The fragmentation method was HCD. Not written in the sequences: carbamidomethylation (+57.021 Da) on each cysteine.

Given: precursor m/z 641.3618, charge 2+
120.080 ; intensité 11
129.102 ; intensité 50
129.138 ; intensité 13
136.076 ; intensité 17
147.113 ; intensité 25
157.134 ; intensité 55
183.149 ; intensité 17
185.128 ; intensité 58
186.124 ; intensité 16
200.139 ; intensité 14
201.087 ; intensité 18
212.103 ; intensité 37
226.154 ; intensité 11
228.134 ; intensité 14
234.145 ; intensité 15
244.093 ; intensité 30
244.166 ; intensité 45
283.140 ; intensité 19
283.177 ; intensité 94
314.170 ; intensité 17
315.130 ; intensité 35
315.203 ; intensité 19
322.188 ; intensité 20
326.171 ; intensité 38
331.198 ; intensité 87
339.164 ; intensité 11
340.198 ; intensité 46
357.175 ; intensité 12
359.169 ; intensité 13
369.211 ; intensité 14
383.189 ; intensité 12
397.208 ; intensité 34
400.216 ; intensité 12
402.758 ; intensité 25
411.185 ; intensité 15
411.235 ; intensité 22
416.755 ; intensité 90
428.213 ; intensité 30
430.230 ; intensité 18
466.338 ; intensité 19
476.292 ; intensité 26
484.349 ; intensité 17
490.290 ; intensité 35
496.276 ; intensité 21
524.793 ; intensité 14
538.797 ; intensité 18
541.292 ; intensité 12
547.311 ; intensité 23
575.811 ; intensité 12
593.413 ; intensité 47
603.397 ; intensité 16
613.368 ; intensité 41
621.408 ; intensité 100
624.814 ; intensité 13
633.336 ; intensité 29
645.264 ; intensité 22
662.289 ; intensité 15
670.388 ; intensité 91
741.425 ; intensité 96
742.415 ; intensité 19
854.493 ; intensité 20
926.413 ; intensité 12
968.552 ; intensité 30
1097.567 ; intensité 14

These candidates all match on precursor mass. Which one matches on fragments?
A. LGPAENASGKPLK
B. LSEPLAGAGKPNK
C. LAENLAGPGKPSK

Answer: C

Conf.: very strong
What each peak is: {"y1-H2O": 129.102, "y1": 147.113, "a2": 157.134, "b2": 185.128, "GPG internal": 212.103, "y2": 234.145, "AGPG internal": 283.140, "PGK internal": 283.177, "b3": 314.170, "AEN internal": 315.130, "y3": 331.198, "ENL-H2O internal": 339.164, "GPGK internal": 340.198, "ENL internal": 357.175, "a4": 400.216, "b4-NH3": 411.185, "b4": 428.213, "b11^2": 524.793, "y12-H2O^2": 575.811, "y6": 613.368, "y7": 670.388, "y8": 741.425, "y10": 968.552}